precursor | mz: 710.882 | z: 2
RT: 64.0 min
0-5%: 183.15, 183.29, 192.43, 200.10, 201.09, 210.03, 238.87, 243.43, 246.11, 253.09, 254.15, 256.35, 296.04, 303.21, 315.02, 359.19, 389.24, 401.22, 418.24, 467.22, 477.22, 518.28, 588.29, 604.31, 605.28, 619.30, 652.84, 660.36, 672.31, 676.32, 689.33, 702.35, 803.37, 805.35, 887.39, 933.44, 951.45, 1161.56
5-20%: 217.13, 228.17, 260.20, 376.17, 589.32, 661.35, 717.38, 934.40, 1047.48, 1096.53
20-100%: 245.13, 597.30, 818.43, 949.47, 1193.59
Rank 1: VKPFMTGAAEQ[Deamidated]IK
Chance of being right: 0.99
Molecular formula: C64H105N15O19S
Matched intensity: 83%
Cleavages seen: 11 of 12
Precursor neutral mass: 1419.749 Da
Fragment matches: y11+ = 1193.59; y11++ = 597.30; y9+ = 949.47; y8+ = 818.43; int PF = 245.13; int PF-CO = 217.13; y10+ = 1096.53; y7+ = 717.38; y12++ = 661.35; b2+ = 228.17; int PFM = 376.17; y2+ = 260.20; y5+ = 589.32; y6+ = 660.36; b11+ = 1161.56; y11-H2O++ = 588.29; int PFMT = 477.22; y4+ = 518.28; y3+ = 389.24; y7++ = 359.19; int GAA = 200.10; int AE = 201.09

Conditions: Sample from Homo sapiens. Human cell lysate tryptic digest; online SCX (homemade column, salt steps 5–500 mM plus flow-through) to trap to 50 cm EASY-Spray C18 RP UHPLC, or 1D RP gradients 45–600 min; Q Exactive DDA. Sample details: run type: fraction series; material: cell lysate tryptic digest; method: 2D SCX-RP UHPLC-MS/MS, long gradients; fraction: SCX 50 mM salt step. The peptides result from digestion with trypsin. Frag. method: HCD.